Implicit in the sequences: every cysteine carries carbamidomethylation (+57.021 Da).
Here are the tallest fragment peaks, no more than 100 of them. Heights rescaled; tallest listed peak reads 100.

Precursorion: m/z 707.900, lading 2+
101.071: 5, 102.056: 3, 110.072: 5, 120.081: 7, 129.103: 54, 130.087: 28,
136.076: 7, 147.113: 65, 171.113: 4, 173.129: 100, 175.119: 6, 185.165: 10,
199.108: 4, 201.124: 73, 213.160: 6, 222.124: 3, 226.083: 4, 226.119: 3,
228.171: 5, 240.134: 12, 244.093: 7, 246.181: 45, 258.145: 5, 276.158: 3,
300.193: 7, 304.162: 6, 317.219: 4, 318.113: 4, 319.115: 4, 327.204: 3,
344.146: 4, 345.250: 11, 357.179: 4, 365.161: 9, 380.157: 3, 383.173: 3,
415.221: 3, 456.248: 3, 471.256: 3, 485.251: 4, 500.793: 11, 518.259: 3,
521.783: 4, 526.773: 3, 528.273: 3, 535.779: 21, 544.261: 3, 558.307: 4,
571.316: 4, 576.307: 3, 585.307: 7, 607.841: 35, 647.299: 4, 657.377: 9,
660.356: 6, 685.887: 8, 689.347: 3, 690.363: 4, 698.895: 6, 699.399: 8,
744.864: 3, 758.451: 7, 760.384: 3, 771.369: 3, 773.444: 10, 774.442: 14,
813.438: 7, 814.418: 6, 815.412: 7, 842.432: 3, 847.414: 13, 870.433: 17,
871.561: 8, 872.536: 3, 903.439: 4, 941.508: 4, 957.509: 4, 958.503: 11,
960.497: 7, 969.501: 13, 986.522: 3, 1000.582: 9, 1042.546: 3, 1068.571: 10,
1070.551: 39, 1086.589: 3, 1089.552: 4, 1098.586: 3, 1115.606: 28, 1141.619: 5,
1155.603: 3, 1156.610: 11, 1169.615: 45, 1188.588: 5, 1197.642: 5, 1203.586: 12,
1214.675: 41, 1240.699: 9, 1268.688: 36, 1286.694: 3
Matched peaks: 147.11 -> y1, 246.18 -> y2, 345.25 -> y3, 758.45 -> y6, 1000.58 -> y8, 500.79 -> y8^2, 1115.61 -> y9, 558.31 -> y9^2, 1214.68 -> y10, 607.84 -> y10^2, 657.38 -> y11^2, 201.12 -> b2, 300.19 -> b3, 415.22 -> b4, 544.26 -> b5, 813.44 -> b7, 941.51 -> b8, 471.26 -> b8^2, 1070.55 -> b9, 535.78 -> b9^2, 1169.62 -> b10, 585.31 -> b10^2, 1268.69 -> b11, 129.10 -> y1-H2O, 130.09 -> y1-NH3, 228.17 -> y2-H2O, 1098.59 -> y9-NH3, 1197.64 -> y10-NH3, 526.77 -> b9-H2O^2, 576.31 -> b10-H2O^2, 173.13 -> a2, 1042.55 -> a9, 1141.62 -> a10, 1240.70 -> a11, 698.90 -> precursor-H2O^2, 344.15 -> VDE internal, 357.18 -> QEV internal, 456.25 -> QEVV internal, 101.07 -> immonium Q, 102.06 -> immonium E, 699.40 -> precursor-H2O^2 13C
Matches:
  TVVDEIRQEVVK	high
PTMs: none | Chemical formula: C61H107N17O21 | Calculated mass: 1413.7827 Da | Share of listed intensity explained: 69% | Backbone bonds with an ion: 11 of 11 | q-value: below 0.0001 | Protein match: Bifunctional UDP-sugar hydrolase/5'-nucleotidase (ushA, A0A6L9JNR9) | Residues: 61-72 | Taxon: Photorhabdus laumondii | Neutral mass: 1413.785 Da

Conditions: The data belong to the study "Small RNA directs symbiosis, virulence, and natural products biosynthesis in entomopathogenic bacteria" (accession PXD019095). organism=Photorhabdus laumondii. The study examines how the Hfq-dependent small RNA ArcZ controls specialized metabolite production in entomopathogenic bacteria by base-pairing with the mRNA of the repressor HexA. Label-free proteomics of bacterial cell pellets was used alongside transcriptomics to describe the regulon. Proteins were cut into peptides with trypsin. The spectra were recorded on Q Exactive.